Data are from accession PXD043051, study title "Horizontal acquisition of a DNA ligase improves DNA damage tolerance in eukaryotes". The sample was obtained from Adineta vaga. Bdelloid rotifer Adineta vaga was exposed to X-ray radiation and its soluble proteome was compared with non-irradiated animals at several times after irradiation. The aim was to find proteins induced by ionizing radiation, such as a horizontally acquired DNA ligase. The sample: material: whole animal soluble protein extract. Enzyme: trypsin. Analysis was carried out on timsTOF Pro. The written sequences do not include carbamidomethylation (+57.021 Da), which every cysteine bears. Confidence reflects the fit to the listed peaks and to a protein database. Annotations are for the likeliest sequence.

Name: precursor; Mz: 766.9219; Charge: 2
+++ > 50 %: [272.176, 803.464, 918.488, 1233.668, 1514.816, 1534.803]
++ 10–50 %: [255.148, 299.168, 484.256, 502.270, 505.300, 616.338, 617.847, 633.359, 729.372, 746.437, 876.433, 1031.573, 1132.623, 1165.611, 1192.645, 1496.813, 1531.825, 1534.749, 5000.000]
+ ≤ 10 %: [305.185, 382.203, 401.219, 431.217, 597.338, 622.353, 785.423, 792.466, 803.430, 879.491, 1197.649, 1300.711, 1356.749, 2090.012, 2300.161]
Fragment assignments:
272.176 → a2
305.185 → y3
401.219 → b3
431.217 → int(TTLD)
484.256 → b4-H2O
502.270 → b4
505.300 → y5
597.338 → b5-H2O
616.338 → y6-NH3
633.359 → y6
746.437 → y7
803.464 → y8
918.488 → y9
1031.573 → y10
1132.623 → y11
1233.668 → y12
Putative peptide: WITTLDGIQSIASK (99%)
Mods: none; Elemental formula: C69H113N17O22; Matched intensity: 54%; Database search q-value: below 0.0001; From protein: Beta-glucosidase (BJG266_LOCUS7850, A0A813W7W1); Observed mass: 1531.829 Da; Residues whose order the peaks leave open: W1-I2, S10-I11, A12-K14